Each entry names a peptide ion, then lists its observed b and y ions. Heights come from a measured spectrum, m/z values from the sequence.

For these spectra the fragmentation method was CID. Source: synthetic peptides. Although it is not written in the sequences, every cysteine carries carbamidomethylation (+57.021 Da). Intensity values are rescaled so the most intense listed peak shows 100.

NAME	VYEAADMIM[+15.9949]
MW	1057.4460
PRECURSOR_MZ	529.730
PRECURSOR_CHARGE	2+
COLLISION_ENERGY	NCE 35
| m/z | Relative intensity | assignment |
| :-: | :-: | :-: |
| 166.053 | 90 | y1+ |
| 263.139 | 45 | b2+ |
| 279.137 | 70 | y2+ |
| 392.182 | 26 | b3+ |
| 410.178 | 40 | y3+ |
| 463.219 | 38 | b4+ |
| 525.205 | 1 | y4+ |
| 534.256 | 11 | b5+ |
| 596.242 | 14 | y5+ |
| 649.283 | 43 | b6+ |
| 667.279 | 22 | y6+ |
| 780.323 | 58 | b7+ |
| 796.322 | 39 | y7+ |
| 893.407 | 100 | b8+ |
| 959.385 | 1 | y8+ |

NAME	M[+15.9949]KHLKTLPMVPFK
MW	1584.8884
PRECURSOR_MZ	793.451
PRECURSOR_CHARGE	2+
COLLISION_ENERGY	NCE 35
| m/z | Relative intensity | assignment |
| :-: | :-: | :-: |
| 276.138 | 100 | b2+ |
| 378.215 | 4 | b6++ |
| 391.234 | 18 | y3+ |
| 413.197 | 5 | b3+ |
| 416.243 | 5 | y7++ |
| 483.284 | 9 | b8++ |
| 490.302 | 90 | y4+ |
| 526.281 | 10 | b4+ |
| 587.357 | 84 | y10++ |
| 598.338 | 100 | b10++ |
| 654.376 | 7 | b5+ |
| 655.886 | 20 | y11++ |
| 718.396 | 44 | y6+ |
| 719.934 | 26 | y12++ |
| 720.399 | 32 | b12++ |
| 755.423 | 44 | b6+ |
| 831.480 | 4 | y7+ |
| 868.507 | 14 | b7+ |
| 932.527 | 3 | y8+ |
| 965.560 | 7 | b8+ |
| 1060.622 | 15 | y9+ |
| 1096.601 | 59 | b9+ |
| 1173.706 | 4 | y10+ |
| 1195.669 | 30 | b10+ |
| 1292.722 | 28 | b11+ |
| 1310.765 | 42 | y11+ |
| 1438.860 | 13 | y12+ |
| 1439.790 | 81 | b12+ |

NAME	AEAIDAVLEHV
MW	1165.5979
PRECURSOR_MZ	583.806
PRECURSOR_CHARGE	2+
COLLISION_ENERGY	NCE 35
| m/z | Relative intensity | assignment |
| :-: | :-: | :-: |
| 201.087 | 24 | b2+ |
| 255.145 | 10 | y2+ |
| 272.124 | 31 | b3+ |
| 334.192 | 1 | y6++ |
| 384.188 | 19 | y3+ |
| 385.208 | 26 | b4+ |
| 391.706 | 1 | y7++ |
| 448.248 | 1 | y8++ |
| 483.766 | 8 | y9++ |
| 497.272 | 75 | y4+ |
| 500.235 | 14 | b5+ |
| 525.267 | 62 | b10++ |
| 548.288 | 2 | y10++ |
| 571.272 | 11 | b6+ |
| 596.340 | 26 | y5+ |
| 667.377 | 26 | y6+ |
| 670.341 | 46 | b7+ |
| 782.404 | 100 | y7+ |
| 783.425 | 52 | b8+ |
| 895.488 | 31 | y8+ |
| 912.467 | 10 | b9+ |
| 966.525 | 63 | y9+ |
| 1049.526 | 4 | b10+ |
| 1095.568 | 1 | y10+ |

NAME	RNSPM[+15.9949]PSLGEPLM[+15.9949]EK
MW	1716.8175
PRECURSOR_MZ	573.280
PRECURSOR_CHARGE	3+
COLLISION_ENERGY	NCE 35
| m/z | Relative intensity | assignment |
| :-: | :-: | :-: |
| 179.595 | 1 | b3++ |
| 228.122 | 4 | b4++ |
| 271.151 | 4 | b2+ |
| 276.155 | 4 | y2+ |
| 301.639 | 16 | b5++ |
| 317.167 | 18 | y5++ |
| 350.166 | 2 | b6++ |
| 358.183 | 5 | b3+ |
| 381.689 | 2 | y6++ |
| 393.682 | 22 | b7++ |
| 410.199 | 6 | y7++ |
| 423.191 | 4 | y3+ |
| 450.224 | 85 | b8++ |
| 455.236 | 1 | b4+ |
| 466.742 | 8 | y8++ |
| 478.735 | 23 | b9++ |
| 510.258 | 1 | y9++ |
| 543.256 | 81 | b10++ |
| 558.784 | 66 | y10++ |
| 591.782 | 1 | b11++ |
| 602.271 | 63 | b5+ |
| 632.302 | 2 | y11++ |
| 633.328 | 65 | y5+ |
| 648.324 | 6 | b12++ |
| 680.828 | 4 | y12++ |
| 699.324 | 1 | b6+ |
| 762.370 | 15 | y6+ |
| 781.365 | 1 | y14++ |
| 786.356 | 14 | b7+ |
| 786.363 | 14 | b14++ |
| 819.392 | 100 | y7+ |
| 899.440 | 8 | b8+ |
| 932.476 | 18 | y8+ |
| 956.462 | 1 | b9+ |
| 1019.508 | 1 | y9+ |
| 1085.504 | 4 | b10+ |
| 1116.561 | 12 | y10+ |
| 1442.677 | 1 | b13+ |

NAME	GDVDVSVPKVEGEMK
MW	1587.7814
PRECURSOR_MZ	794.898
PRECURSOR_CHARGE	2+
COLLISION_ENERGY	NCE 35
| m/z | Relative intensity | assignment |
| :-: | :-: | :-: |
| 272.124 | 1 | b3+ |
| 278.153 | 5 | y2+ |
| 387.151 | 8 | b4+ |
| 407.196 | 1 | y3+ |
| 410.715 | 1 | y7++ |
| 459.242 | 4 | y8++ |
| 464.217 | 6 | y4+ |
| 486.219 | 8 | b5+ |
| 508.776 | 1 | y9++ |
| 552.292 | 4 | y10++ |
| 563.293 | 1 | b11++ |
| 573.251 | 5 | b6+ |
| 593.260 | 5 | y5+ |
| 601.826 | 22 | y11++ |
| 656.325 | 1 | b13++ |
| 659.340 | 12 | y12++ |
| 672.320 | 7 | b7+ |
| 692.328 | 4 | y6+ |
| 708.874 | 48 | y13++ |
| 721.845 | 1 | b14++ |
| 766.387 | 2 | y14++ |
| 769.373 | 1 | b8+ |
| 820.423 | 2 | y7+ |
| 897.468 | 1 | b9+ |
| 917.476 | 100 | y8+ |
| 996.536 | 3 | b10+ |
| 1016.544 | 15 | y9+ |
| 1103.577 | 46 | y10+ |
| 1125.579 | 6 | b11+ |
| 1182.600 | 1 | b12+ |
| 1202.645 | 5 | y11+ |
| 1311.643 | 10 | b13+ |
| 1317.672 | 4 | y12+ |
| 1416.740 | 1 | y13+ |
| 1442.683 | 4 | b14+ |

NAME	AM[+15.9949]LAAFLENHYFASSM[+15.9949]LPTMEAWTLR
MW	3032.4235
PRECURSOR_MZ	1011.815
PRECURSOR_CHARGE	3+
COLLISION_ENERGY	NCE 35
| m/z | Relative intensity | assignment |
| :-: | :-: | :-: |
| 288.169 | 2 | y4++ |
| 288.203 | 2 | y2+ |
| 332.164 | 1 | b3+ |
| 388.208 | 1 | y6++ |
| 389.251 | 13 | y3+ |
| 403.201 | 4 | b4+ |
| 474.238 | 2 | b5+ |
| 552.779 | 6 | y9++ |
| 575.330 | 18 | y4+ |
| 609.321 | 5 | y10++ |
| 621.307 | 5 | b6+ |
| 639.303 | 3 | b11++ |
| 646.367 | 9 | y5+ |
| 712.837 | 4 | b12++ |
| 726.355 | 7 | y12++ |
| 734.391 | 7 | b7+ |
| 748.356 | 10 | b13++ |
| 775.410 | 15 | y6+ |
| 791.872 | 5 | b14++ |
| 805.389 | 14 | y14++ |
| 863.433 | 10 | b8+ |
| 906.450 | 12 | y7+ |
| 908.905 | 17 | b16++ |
| 960.455 | 8 | y16++ |
| 965.447 | 56 | b17++ |
| 977.476 | 5 | b9+ |
| 1064.498 | 3 | b19++ |
| 1086.006 | 2 | y18++ |
| 1104.551 | 100 | y9+ |
| 1114.535 | 4 | b10+ |
| 1130.018 | 7 | b20++ |
| 1150.527 | 24 | y19++ |
| 1194.539 | 11 | b21++ |
| 1217.635 | 19 | y10+ |
| 1230.058 | 16 | b22++ |
| 1277.598 | 8 | b11+ |
| 1280.604 | 8 | y21++ |
| 1316.122 | 8 | y22++ |
| 1323.097 | 38 | b23++ |
| 1364.670 | 11 | y11+ |
| 1373.621 | 5 | b24++ |
| 1408.183 | 8 | y24++ |
| 1424.667 | 14 | b12+ |
| 1451.702 | 10 | y12+ |
| 1481.700 | 4 | y25++ |
| 1495.704 | 11 | b13+ |
| 1538.734 | 8 | y13+ |
| 1582.736 | 3 | b14+ |
| 1669.768 | 2 | b15+ |
| 1756.840 | 1 | y15+ |
| 1816.803 | 2 | b16+ |
| 1929.887 | 4 | b17+ |

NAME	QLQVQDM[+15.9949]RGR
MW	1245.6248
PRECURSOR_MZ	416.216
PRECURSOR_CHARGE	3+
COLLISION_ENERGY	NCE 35
| m/z | Relative intensity | assignment |
| :-: | :-: | :-: |
| 175.119 | 1 | y1+ |
| 194.624 | 1 | y3++ |
| 232.140 | 1 | y2+ |
| 242.150 | 3 | b2+ |
| 268.142 | 91 | y4++ |
| 325.656 | 25 | y5++ |
| 370.208 | 1 | b3+ |
| 388.242 | 3 | y3+ |
| 389.685 | 100 | y6++ |
| 439.219 | 50 | y7++ |
| 469.277 | 1 | b4+ |
| 503.248 | 33 | y8++ |
| 508.253 | 1 | b8++ |
| 535.277 | 1 | y4+ |
| 536.764 | 5 | b9++ |
| 559.790 | 2 | y9++ |
| 597.336 | 1 | b5+ |
| 650.304 | 1 | y5+ |
| 712.362 | 2 | b6+ |
| 778.362 | 1 | y6+ |

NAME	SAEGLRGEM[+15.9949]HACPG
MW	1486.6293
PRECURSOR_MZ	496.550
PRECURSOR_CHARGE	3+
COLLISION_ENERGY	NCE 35
| m/z | Relative intensity | assignment |
| :-: | :-: | :-: |
| 159.076 | 5 | b2+ |
| 173.092 | 8 | y2+ |
| 271.113 | 1 | y5++ |
| 288.119 | 2 | b3+ |
| 307.666 | 1 | b6++ |
| 333.123 | 1 | y3+ |
| 336.177 | 1 | b7++ |
| 344.631 | 1 | y6++ |
| 345.140 | 1 | b4+ |
| 400.698 | 1 | b8++ |
| 404.160 | 1 | y4+ |
| 409.152 | 1 | y7++ |
| 458.225 | 1 | b5+ |
| 474.216 | 1 | b9++ |
| 515.713 | 3 | y9++ |
| 541.219 | 1 | y5+ |
| 542.746 | 1 | b10++ |
| 572.255 | 3 | y10++ |
| 578.264 | 3 | b11++ |
| 600.766 | 33 | y11++ |
| 614.326 | 1 | b6+ |
| 658.280 | 64 | b12++ |
| 665.287 | 100 | y12++ |
| 671.347 | 1 | b7+ |
| 688.254 | 1 | y6+ |
| 700.806 | 4 | y13++ |
| 800.390 | 1 | b8+ |
| 817.297 | 1 | y7+ |
| 874.318 | 1 | y8+ |
| 947.425 | 1 | b9+ |
| 1030.419 | 1 | y9+ |

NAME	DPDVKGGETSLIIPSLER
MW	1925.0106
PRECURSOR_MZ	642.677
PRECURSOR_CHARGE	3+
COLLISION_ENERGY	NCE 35
| m/z | Relative intensity | assignment |
| :-: | :-: | :-: |
| 209.126 | 1 | y3++ |
| 213.087 | 1 | b2+ |
| 252.642 | 1 | y4++ |
| 301.169 | 11 | y5++ |
| 304.162 | 1 | y2+ |
| 328.114 | 1 | b3+ |
| 357.711 | 8 | y6++ |
| 414.253 | 2 | y7++ |
| 417.246 | 1 | y3+ |
| 427.182 | 4 | b4+ |
| 470.795 | 2 | y8++ |
| 493.725 | 2 | b10++ |
| 504.278 | 3 | y4+ |
| 514.311 | 1 | y9++ |
| 550.267 | 33 | b11++ |
| 555.277 | 5 | b5+ |
| 601.330 | 100 | y5+ |
| 606.809 | 51 | b12++ |
| 612.299 | 1 | b6+ |
| 629.356 | 1 | y11++ |
| 657.867 | 1 | y12++ |
| 663.351 | 60 | b13++ |
| 669.320 | 1 | b7+ |
| 686.378 | 1 | y13++ |
| 711.877 | 3 | b14++ |
| 714.414 | 38 | y6+ |
| 750.425 | 1 | y14++ |
| 755.393 | 1 | b15++ |
| 798.363 | 1 | b8+ |
| 799.959 | 1 | y15++ |
| 811.935 | 1 | b16++ |
| 827.499 | 29 | y7+ |
| 857.473 | 1 | y16++ |
| 876.457 | 1 | b17++ |
| 899.411 | 4 | b9+ |
| 940.583 | 2 | y8+ |
| 986.443 | 3 | b10+ |
| 1027.615 | 1 | y9+ |
| 1099.527 | 11 | b11+ |
| 1212.611 | 7 | b12+ |
| 1325.695 | 3 | b13+ |
| 1371.748 | 1 | y13+ |

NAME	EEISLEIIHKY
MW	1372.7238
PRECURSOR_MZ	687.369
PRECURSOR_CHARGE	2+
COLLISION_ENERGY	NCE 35
| m/z | Relative intensity | assignment |
| :-: | :-: | :-: |
| 259.092 | 25 | b2+ |
| 310.176 | 37 | y2+ |
| 337.205 | 2 | y5++ |
| 372.177 | 11 | b3+ |
| 401.727 | 2 | y6++ |
| 447.235 | 52 | y3+ |
| 458.269 | 9 | y7++ |
| 459.209 | 11 | b4+ |
| 532.785 | 10 | b9++ |
| 558.327 | 62 | y9++ |
| 560.319 | 40 | y4+ |
| 572.293 | 9 | b5+ |
| 596.832 | 100 | b10++ |
| 622.848 | 20 | y10++ |
| 673.403 | 42 | y5+ |
| 701.335 | 10 | b6+ |
| 802.446 | 61 | y6+ |
| 814.419 | 17 | b7+ |
| 915.530 | 32 | y7+ |
| 927.503 | 12 | b8+ |
| 1002.562 | 56 | y8+ |
| 1064.562 | 37 | b9+ |
| 1115.646 | 17 | y9+ |
| 1192.657 | 7 | b10+ |
| 1244.688 | 1 | y10+ |

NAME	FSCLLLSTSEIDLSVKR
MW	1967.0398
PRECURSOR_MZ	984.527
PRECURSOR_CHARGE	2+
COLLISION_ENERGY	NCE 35
| m/z | Relative intensity | assignment |
| :-: | :-: | :-: |
| 303.214 | 2 | y2+ |
| 395.138 | 3 | b3+ |
| 402.282 | 3 | y3+ |
| 480.280 | 2 | y8++ |
| 489.314 | 11 | y4+ |
| 508.222 | 4 | b4+ |
| 574.320 | 1 | y10++ |
| 602.398 | 39 | y5+ |
| 617.836 | 1 | y11++ |
| 621.307 | 10 | b5+ |
| 674.378 | 4 | y12++ |
| 717.425 | 25 | y6+ |
| 730.920 | 5 | y13++ |
| 734.391 | 12 | b6+ |
| 787.462 | 5 | y14++ |
| 821.423 | 6 | b7+ |
| 830.509 | 15 | y7+ |
| 867.477 | 13 | y15++ |
| 897.471 | 3 | b16++ |
| 910.993 | 9 | y16++ |
| 922.470 | 7 | b8+ |
| 959.552 | 18 | y8+ |
| 1009.502 | 1 | b9+ |
| 1046.584 | 36 | y9+ |
| 1138.545 | 4 | b10+ |
| 1147.632 | 38 | y10+ |
| 1234.664 | 100 | y11+ |
| 1251.629 | 6 | b11+ |
| 1347.748 | 53 | y12+ |
| 1366.656 | 8 | b12+ |
| 1460.832 | 17 | y13+ |
| 1479.740 | 3 | b13+ |
| 1566.772 | 1 | b14+ |
| 1573.916 | 3 | y14+ |
| 1665.840 | 1 | b15+ |
| 1733.947 | 1 | y15+ |
| 1793.935 | 1 | b16+ |
| 1820.979 | 1 | y16+ |

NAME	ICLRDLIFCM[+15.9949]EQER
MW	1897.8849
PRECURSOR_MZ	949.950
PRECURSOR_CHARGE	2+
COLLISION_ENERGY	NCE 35
| m/z | Relative intensity | assignment |
| :-: | :-: | :-: |
| 274.122 | 4 | b2+ |
| 304.162 | 3 | y2+ |
| 387.206 | 3 | b3+ |
| 432.220 | 36 | y3+ |
| 508.202 | 5 | y7++ |
| 516.289 | 5 | b8++ |
| 543.307 | 27 | b4+ |
| 561.263 | 34 | y4+ |
| 596.304 | 3 | b9++ |
| 658.334 | 100 | b5+ |
| 678.800 | 2 | y10++ |
| 708.298 | 7 | y5+ |
| 734.343 | 6 | b11++ |
| 756.850 | 6 | y11++ |
| 771.418 | 27 | b6+ |
| 798.373 | 5 | b12++ |
| 813.392 | 23 | y12++ |
| 868.329 | 24 | y6+ |
| 884.502 | 65 | b7+ |
| 893.408 | 21 | y13++ |
| 1015.397 | 49 | y7+ |
| 1031.571 | 34 | b8+ |
| 1128.481 | 21 | y8+ |
| 1191.601 | 14 | b9+ |
| 1241.565 | 79 | y9+ |
| 1338.637 | 20 | b10+ |
| 1356.592 | 21 | y10+ |
| 1467.679 | 33 | b11+ |
| 1595.738 | 6 | b12+ |
| 1625.777 | 1 | y12+ |
| 1724.781 | 31 | b13+ |